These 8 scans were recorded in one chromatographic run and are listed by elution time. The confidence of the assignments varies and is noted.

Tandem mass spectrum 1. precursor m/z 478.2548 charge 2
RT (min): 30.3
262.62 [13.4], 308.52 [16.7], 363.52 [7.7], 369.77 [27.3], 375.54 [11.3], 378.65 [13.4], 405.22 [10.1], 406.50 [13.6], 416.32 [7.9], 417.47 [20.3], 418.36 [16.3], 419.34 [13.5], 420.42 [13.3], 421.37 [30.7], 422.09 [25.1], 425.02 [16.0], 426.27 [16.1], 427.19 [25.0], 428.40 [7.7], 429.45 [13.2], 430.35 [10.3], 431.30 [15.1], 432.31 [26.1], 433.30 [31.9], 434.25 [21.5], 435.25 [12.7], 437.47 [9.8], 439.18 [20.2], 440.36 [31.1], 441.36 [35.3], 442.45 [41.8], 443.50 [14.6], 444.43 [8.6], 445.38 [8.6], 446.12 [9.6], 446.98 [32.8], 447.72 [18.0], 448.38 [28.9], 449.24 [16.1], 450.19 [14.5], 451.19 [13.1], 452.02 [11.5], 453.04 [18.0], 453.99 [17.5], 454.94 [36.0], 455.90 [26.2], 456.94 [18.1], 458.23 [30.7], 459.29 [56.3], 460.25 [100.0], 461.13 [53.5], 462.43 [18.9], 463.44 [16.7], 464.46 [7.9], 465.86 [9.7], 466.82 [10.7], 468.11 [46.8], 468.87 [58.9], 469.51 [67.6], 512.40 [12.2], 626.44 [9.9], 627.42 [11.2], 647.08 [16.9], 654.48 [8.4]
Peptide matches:
1) LSQN[+0.9840]HISR (35%)
2) something else (65%)
Marked peaks:
416.32	a4
427.19	b4-NH3
469.51	precursor-H2O++
512.40	y4
627.42	y5

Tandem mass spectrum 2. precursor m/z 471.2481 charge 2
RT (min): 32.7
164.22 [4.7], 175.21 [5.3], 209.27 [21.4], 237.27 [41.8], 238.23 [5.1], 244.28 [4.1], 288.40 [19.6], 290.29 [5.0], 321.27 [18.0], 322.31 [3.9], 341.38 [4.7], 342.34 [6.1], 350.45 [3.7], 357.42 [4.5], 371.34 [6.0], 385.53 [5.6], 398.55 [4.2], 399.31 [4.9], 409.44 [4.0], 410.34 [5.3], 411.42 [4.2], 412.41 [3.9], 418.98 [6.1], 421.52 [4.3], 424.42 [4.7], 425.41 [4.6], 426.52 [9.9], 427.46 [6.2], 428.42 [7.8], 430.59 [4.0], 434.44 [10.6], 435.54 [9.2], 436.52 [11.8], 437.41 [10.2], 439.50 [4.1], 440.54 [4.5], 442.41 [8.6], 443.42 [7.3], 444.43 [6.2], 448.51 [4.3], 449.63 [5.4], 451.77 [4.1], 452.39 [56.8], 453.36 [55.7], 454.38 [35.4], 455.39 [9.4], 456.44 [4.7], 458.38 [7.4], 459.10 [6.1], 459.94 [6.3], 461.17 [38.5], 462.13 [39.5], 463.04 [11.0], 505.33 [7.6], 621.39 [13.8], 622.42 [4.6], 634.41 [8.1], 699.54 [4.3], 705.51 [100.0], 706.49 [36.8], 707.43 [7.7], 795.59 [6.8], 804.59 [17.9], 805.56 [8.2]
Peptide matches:
1) HVAEAIC[+71.0371]K (90%)
Protein match: Apolipoprotein B-100 (APOB, P04114)
Order not shown by the fragments: none
Marked peaks:
209.27	a2
237.27	b2
290.29	b3-H2O
321.27	y2
434.44	y3
462.13	precursor-H2O++
505.33	y4
621.39	b6
622.42	b6 M+1
634.41	y5
705.51	y6
706.49	y6 M+1
795.59	b7
804.59	y7
805.56	y7 M+1

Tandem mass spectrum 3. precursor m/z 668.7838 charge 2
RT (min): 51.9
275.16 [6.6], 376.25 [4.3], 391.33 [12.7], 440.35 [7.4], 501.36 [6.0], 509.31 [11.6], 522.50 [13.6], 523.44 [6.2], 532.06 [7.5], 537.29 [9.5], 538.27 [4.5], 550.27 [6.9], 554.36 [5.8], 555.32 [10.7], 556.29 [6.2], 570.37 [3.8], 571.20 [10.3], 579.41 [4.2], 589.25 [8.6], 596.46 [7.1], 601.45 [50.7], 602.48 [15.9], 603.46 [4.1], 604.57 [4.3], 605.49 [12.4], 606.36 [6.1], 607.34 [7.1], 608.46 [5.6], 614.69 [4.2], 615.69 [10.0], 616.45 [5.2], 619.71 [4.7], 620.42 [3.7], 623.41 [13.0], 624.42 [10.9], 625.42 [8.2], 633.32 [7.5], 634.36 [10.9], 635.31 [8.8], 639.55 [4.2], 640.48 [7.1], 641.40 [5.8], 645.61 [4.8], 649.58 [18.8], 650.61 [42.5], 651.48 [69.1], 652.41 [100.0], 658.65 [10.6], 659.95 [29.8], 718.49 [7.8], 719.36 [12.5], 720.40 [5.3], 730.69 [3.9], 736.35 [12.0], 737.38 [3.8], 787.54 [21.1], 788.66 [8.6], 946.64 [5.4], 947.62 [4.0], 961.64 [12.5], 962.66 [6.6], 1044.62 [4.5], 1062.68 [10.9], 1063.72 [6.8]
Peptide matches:
1) C[+57.0215]NTC[+71.0371]GEPITDR (90%)
Protein match: Zyxin (ZYX, Q15942)
Order not shown by the fragments: C1-N2, P7-I8, T9-R11
Marked peaks:
275.16	b2
376.25	b3
391.33	y3
550.27	b4
589.25	b5-H2O or y10++
601.45	y5
602.48	y5 M+1
607.34	b5
659.95	precursor-H2O++
718.49	b6-H2O
719.36	b6-NH3
720.40	b6-NH3 M+1
736.35	b6
737.38	b6 M+1
787.54	y7
788.66	y7 M+1
946.64	b8
947.62	b8 M+1
961.64	y8
962.66	y8 M+1
1044.62	y9-H2O
1062.68	y9
1063.72	y9 M+1

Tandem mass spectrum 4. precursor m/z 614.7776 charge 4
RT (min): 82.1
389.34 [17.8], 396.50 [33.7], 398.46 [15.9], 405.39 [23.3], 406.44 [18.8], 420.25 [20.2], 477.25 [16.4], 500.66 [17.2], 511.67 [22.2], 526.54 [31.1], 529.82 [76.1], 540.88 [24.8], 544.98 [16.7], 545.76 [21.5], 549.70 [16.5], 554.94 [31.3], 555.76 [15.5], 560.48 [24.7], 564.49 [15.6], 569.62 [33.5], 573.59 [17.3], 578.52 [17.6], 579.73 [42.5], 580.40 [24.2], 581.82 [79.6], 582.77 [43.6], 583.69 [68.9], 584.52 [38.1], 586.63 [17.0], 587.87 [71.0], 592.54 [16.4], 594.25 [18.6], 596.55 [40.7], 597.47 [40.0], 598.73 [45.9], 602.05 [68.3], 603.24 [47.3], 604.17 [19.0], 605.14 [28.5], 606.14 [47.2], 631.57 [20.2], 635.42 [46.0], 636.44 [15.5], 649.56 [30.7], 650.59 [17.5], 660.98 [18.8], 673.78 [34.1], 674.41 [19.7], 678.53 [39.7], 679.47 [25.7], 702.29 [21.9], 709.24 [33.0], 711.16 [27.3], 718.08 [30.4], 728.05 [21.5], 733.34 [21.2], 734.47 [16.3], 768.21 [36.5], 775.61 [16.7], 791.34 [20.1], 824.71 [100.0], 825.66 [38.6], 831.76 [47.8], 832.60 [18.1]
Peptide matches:
1) DC[+57.0215]KDVDEC[+57.0215]SLKPSIC[+71.0371]GTAVC[+57.0215]K (60%)
2) something else (40%)
Marked peaks:
477.25	y4
635.42	y6
636.44	y6 M+1
674.41	y12++
718.08	y13++
733.34	b6
768.21	b13++
824.71	b14++

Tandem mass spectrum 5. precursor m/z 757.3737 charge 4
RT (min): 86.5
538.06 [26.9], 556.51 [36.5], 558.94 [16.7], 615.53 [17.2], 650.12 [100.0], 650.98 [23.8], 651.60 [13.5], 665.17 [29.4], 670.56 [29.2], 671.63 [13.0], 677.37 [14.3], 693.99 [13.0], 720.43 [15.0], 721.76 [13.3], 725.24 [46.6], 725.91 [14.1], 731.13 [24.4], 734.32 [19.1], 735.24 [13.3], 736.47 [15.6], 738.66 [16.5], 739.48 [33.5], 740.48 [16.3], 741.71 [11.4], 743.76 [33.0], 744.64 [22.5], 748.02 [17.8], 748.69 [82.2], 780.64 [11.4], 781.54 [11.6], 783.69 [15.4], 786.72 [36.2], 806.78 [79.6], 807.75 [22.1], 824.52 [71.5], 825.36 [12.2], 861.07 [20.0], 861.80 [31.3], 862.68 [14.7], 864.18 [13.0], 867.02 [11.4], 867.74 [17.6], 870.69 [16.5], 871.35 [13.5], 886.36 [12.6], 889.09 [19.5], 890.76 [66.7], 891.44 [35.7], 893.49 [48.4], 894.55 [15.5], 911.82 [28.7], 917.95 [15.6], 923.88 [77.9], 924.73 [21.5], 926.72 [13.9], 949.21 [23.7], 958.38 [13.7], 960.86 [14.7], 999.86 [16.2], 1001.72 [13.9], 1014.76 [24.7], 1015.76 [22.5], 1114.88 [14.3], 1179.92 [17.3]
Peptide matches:
1) EKVAQLEAQC[+57.0215]QEPC[+57.0215]KDTVQIHDITGK isolated at M+1 (70%)
2) EKVAQLEAQ[+0.9840]C[+57.0215]QEPC[+57.0215]KDTVQIHDITGK (5%)
3) EKVAQLEAQC[+57.0215]Q[+0.9840]EPC[+57.0215]KDTVQIHDITGK (5%)
4) something else (20%)
Protein match: Fibrinogen gamma chain (FGG, P02679)
Marked peaks (top candidate):
556.51	b5
670.56	y6
671.63	y6 M+1
743.76	y19+++
748.69	b19+++
781.54	b7-NH3
783.69	y7
786.72	y20+++
806.78	y14++
824.52	y21+++
871.35	y15++
890.76	y23+++
911.82	y8
923.88	y24+++
958.38	b16++
1114.88	y19++

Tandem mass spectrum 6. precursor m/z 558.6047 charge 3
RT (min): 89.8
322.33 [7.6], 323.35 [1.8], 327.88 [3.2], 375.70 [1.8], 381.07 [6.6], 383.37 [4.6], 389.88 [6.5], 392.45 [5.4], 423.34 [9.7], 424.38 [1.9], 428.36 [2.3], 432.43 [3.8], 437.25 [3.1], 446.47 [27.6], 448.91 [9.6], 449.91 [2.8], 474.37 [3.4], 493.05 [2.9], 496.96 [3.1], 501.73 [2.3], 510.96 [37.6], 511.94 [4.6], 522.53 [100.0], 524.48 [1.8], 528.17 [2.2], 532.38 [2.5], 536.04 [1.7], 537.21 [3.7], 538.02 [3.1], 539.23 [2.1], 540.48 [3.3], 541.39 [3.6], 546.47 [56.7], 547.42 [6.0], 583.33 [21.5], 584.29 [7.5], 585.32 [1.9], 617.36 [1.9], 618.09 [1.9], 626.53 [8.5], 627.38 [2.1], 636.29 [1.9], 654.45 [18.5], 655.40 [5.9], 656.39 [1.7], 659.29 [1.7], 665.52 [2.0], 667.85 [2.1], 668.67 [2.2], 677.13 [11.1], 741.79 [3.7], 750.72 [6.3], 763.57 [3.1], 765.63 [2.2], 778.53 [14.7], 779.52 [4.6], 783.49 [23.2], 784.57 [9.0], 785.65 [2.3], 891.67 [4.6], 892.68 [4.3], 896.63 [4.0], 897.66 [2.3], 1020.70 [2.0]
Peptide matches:
1) K[+14.0157]C[+57.0215]STSSLLEAC[+57.0215]TFR (75%)
2) something else (25%)
Marked peaks:
322.33	y2
389.88	b7++
423.34	y3
424.38	y3 M+1
446.47	b8++
448.91	y7++
474.37	b4-NH3
510.96	b9++
546.47	b10++
583.33	y4
584.29	y4 M+1
626.53	b11++
654.45	y5
655.40	y5 M+1
677.13	b12++
778.53	b7
779.52	b7 M+1
783.49	y6
784.57	y6 M+1
891.67	b8
896.63	y7
897.66	y7 M+1
1020.70	b9

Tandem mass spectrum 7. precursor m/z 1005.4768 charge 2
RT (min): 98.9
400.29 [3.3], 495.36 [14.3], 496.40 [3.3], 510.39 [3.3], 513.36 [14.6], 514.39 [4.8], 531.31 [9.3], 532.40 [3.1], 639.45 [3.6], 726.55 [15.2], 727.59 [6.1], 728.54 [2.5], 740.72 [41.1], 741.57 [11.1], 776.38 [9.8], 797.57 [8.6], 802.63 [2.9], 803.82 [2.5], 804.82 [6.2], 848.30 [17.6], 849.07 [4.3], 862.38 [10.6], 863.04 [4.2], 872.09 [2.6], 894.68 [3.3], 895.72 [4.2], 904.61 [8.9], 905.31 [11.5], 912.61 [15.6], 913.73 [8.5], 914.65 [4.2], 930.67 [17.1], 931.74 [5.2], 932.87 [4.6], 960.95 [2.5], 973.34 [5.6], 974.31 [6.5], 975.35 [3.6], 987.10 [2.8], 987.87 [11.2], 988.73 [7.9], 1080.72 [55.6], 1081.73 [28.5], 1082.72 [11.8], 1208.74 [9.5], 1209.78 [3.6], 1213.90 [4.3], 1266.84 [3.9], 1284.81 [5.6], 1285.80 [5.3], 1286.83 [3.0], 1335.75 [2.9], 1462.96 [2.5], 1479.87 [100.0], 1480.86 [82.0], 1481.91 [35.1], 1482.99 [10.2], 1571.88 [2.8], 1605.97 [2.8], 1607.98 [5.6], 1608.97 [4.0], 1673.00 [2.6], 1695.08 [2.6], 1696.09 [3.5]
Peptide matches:
1) TTLSGAPC[+71.0371]QPWASEATYR (75%)
2) something else (25%)
Marked peaks:
510.39	y4
513.36	b6-H2O
531.31	b6
532.40	b6 M+1
639.45	y5
726.55	y6
727.59	y6 M+1
740.72	y12++
797.57	y7
802.63	b8
848.30	y15++
904.61	y16++
912.61	b9-H2O
913.73	b9-H2O M+1
930.67	b9
931.74	b9 M+1
1080.72	y9
1081.73	y9 M+1
1208.74	y10
1209.78	y10 M+1
1266.84	b12-H2O
1284.81	b12
1285.80	b12 M+1
1479.87	y12
1480.86	y12 M+1
1571.88	b15
1607.98	y14
1608.97	y14 M+1
1673.00	b16
1695.08	y15
1696.09	y15 M+1

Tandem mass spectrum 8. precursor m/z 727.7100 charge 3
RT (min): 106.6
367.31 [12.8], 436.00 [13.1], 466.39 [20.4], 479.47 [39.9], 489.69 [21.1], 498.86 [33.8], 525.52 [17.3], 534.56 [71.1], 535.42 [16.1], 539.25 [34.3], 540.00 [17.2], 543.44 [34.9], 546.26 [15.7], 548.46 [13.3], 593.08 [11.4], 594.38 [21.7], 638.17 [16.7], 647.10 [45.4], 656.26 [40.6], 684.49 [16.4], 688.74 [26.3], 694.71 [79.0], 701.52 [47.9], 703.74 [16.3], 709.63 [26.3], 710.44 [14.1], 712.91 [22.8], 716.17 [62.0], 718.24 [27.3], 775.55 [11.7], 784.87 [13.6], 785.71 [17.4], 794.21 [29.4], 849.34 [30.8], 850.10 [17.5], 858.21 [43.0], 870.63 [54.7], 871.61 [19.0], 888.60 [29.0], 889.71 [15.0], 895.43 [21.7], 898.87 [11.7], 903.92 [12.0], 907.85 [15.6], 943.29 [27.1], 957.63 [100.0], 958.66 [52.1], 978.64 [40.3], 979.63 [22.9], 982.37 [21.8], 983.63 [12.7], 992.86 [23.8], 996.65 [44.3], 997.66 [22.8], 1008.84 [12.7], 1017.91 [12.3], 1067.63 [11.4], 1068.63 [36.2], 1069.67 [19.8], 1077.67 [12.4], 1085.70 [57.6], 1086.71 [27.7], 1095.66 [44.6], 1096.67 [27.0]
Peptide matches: unassigned

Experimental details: Source species: Homo sapiens. Sample details: material: carotid atherosclerotic plaque tissue; clinical group: carotid atherosclerosis; method: SDS-PAGE in-gel tryptic digest, label-free LC-MS/MS; fraction: gel band 7. The proteins underwent trypsin digestion. Precursor fragmentation: CID. The fragment scans are low resolution (about ±0.5 m/z).